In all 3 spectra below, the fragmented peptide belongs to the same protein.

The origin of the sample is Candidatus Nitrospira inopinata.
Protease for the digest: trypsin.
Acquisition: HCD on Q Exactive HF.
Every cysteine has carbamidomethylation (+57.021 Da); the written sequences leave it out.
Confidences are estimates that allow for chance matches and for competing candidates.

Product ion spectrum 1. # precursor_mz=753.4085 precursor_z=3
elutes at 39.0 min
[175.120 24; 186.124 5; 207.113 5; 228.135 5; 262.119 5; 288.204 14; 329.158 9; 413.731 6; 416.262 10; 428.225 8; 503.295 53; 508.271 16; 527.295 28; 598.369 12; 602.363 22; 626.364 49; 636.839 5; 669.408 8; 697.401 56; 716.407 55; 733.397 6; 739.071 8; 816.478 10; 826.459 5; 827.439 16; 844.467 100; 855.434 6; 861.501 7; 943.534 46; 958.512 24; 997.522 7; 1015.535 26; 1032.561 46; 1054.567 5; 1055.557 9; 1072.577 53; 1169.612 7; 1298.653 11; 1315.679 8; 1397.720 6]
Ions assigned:
mz,ion
175.120,y1
288.204,y2
416.262,y3
503.295,y4
602.363,y5
716.407,y6
943.534,y8
1072.577,y9
329.158,b3
428.225,b4
527.295,b5
626.364,b6
697.401,b7
844.467,b8
958.512,b9
1015.535,b10
508.271,b10++
1315.679,b12
1054.567,y9-H2O
1055.557,y9-NH3
826.459,b8-H2O
827.439,b8-NH3
413.731,b8-H2O++
997.522,b10-H2O
1169.612,b11-NH3
1298.653,b12-NH3
1397.720,b13-NH3
598.369,a6
669.408,a7
816.478,a8
228.135,int. VQ
262.119,int. FN
Candidate sequences:
1. RGDVVVAFNGK[Carbamyl]EVQNVSQLR (90%)

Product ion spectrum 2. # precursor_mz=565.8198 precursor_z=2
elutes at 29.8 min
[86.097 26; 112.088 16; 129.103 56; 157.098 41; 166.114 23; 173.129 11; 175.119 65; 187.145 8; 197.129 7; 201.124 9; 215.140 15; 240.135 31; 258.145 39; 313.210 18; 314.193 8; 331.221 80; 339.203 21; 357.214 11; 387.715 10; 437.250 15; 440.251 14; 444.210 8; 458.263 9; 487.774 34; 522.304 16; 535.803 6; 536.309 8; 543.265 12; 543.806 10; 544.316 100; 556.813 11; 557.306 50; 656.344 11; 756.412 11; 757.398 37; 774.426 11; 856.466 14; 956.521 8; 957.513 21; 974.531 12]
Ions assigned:
mz,ion
175.119,y1
331.221,y2
774.426,y6
387.715,y6++
437.250,y7++
487.774,y8++
157.098,b1
258.145,b2
357.214,b3
458.263,b4
956.521,b8
313.210,y2-H2O
314.193,y2-NH3
543.265,y4-NH3
656.344,y5-NH3
756.412,y6-H2O
757.398,y6-NH3
856.466,y7-NH3
957.513,y8-NH3
240.135,b2-H2O
339.203,b3-H2O
440.251,b4-H2O
129.103,a1
556.813,precursor-H2O++
557.306,precursor-NH3++
173.129,int. TV-CO
187.145,int. TL-CO
197.129,int. TL-H2O
201.124,int. TV
215.140,int. TL
444.210,int. TLND
86.097,imm. L/I
112.088,imm. R-NH3
Candidate sequences:
1. [Carbamyl]-ITVTLNDRR (90%)

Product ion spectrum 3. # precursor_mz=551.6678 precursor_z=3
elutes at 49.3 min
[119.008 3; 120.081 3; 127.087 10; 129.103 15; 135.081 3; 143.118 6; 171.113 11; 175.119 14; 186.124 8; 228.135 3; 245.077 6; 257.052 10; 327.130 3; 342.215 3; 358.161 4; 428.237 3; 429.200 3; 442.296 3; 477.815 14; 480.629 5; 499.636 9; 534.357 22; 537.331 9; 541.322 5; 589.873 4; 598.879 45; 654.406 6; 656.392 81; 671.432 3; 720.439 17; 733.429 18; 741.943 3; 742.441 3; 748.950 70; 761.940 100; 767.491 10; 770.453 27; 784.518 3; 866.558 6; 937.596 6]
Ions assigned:
mz,ion
175.119,y1
671.432,y5
784.518,y6
442.296,y7++
477.815,y8++
534.357,y9++
598.879,y10++
656.392,y11++
741.943,y12++
770.453,y13++
171.113,b2
342.215,b3
428.237,y3-NH3
541.322,y4-NH3
654.406,y5-NH3
767.491,y6-NH3
866.558,y7-NH3
937.596,y8-NH3
589.873,y10-H2O++
733.429,y12-NH3++
761.940,y13-NH3++
143.118,a2
228.135,int. IN
245.077,int. DE
358.161,int. DEL
429.200,int. DELA
742.441,y12++ M+1
Candidate sequences:
1. IGK[Carbamyl]DELAVLLINRR (85%)

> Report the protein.
Protease Do (degP, A0A0S4KWP4).

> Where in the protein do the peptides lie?
ITVTLNDRR (142-150), RGDVVVAFNGKEVQNVSQLR (335-354), IGKDELAVLLINRR (482-495).

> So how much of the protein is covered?
Together they cover 43 out of 506 residues (8%).